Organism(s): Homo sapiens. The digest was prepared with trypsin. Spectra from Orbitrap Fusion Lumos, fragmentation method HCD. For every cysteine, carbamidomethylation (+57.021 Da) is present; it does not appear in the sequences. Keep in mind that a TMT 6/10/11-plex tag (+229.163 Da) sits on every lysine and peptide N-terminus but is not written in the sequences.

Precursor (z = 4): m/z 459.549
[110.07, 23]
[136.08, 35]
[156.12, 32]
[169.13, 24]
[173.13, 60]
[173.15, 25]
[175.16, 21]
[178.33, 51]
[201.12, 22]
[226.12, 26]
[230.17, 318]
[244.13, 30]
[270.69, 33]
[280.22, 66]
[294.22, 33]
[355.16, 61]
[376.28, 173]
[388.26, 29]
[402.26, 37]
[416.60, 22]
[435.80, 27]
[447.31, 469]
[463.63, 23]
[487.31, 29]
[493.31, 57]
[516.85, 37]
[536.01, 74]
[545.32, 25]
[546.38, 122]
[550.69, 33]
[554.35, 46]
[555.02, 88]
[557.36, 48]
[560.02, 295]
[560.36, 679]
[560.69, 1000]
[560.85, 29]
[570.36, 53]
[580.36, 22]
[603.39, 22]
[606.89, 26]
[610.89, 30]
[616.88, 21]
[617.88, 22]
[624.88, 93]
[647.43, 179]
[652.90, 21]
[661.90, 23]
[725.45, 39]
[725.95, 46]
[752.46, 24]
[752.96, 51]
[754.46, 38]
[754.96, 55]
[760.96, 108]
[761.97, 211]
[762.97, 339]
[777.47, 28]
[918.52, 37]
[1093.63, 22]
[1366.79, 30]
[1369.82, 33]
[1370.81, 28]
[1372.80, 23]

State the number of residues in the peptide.
The peptide has 8 residues.

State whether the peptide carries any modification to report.
The answer is no.

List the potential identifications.
  KSEDKLAK (0.95)

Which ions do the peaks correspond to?
mz,ion
376.28,y1
447.31,y2
516.85,y5(2+)
624.88,y7(2+)
294.22,b1(2+)
402.26,b3(2+)
918.52,b4
463.63,b6(3+)
487.31,b7(3+)
230.17,intact tag

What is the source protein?
COP9 signalosome complex subunit 5 (COPS5, Q92905), residues 295 to 302.